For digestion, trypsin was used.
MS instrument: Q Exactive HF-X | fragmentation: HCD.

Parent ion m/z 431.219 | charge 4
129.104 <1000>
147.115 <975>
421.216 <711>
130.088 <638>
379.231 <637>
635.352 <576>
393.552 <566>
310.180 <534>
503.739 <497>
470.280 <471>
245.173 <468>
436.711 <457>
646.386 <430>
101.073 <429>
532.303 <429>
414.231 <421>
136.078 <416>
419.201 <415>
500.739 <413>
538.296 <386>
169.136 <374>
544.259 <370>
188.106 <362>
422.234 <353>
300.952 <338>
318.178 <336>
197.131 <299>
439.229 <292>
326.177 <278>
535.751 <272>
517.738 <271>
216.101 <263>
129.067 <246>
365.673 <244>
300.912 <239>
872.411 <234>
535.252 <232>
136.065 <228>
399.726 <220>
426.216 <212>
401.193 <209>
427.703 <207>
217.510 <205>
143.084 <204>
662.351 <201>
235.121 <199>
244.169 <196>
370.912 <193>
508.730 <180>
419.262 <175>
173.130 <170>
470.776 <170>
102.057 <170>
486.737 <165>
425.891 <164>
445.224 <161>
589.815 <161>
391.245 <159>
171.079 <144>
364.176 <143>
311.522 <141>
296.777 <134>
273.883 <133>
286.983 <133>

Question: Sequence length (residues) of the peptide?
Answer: 16 residues long.

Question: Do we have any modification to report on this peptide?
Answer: No, none.

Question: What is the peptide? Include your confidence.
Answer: AGTEHPHAAQSPVEYK
Confidence: 99%
Other possibilities: n/a

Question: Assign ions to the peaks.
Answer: 147.115 = y1 | 310.180 = y2 | 439.229 = y3 | 538.296 = y4 | 635.352 = y5 | 318.178 = y5++ | 129.067 = b2 | 365.673 = b7++ | 401.193 = b8++ | 872.411 = b9 | 436.711 = b9++ | 500.739 = b10++ | 544.259 = b11++ | 129.104 = y1-H2O | 130.088 = y1-NH3 | 421.216 = y3-H2O | 427.703 = b9-H2O++ | 535.252 = b11-H2O++ | 535.751 = b11-NH3++ | 101.073 = a2 | 326.177 = internal PVE | 102.057 = imm E | 136.078 = imm Y

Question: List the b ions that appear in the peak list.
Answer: b2, b7, b8, b9, b10 and b11.

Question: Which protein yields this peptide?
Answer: Large ribosomal subunit protein uL13 (rplM, A0A1D2KUI6, Brochothrix thermosphacta), residues 127 to 142.